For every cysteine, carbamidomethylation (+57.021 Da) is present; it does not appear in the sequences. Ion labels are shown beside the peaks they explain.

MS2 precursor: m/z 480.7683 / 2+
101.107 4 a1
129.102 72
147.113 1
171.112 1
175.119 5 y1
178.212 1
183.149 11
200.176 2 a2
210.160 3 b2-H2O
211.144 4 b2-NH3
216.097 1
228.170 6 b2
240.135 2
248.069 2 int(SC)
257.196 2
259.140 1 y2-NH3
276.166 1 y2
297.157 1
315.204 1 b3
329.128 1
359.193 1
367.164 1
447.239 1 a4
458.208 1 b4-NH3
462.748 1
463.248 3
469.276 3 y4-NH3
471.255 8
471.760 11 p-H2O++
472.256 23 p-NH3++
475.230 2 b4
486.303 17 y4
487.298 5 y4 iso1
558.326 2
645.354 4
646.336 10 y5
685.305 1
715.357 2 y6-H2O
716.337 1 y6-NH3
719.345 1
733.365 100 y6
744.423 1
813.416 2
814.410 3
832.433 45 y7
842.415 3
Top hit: KVSCPLTR (very strong, 99%)
Precursor mass error: -0.2 ppm
Matched intensity: 66%
Measured neutral mass: 959.522 Da

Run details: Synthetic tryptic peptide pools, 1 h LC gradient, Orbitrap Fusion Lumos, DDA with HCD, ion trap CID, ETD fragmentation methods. Recorded for this sample: run type: standard; material: synthetic tryptic peptide pool. Fragmentation method: HCD. The sample consists of synthetic peptides.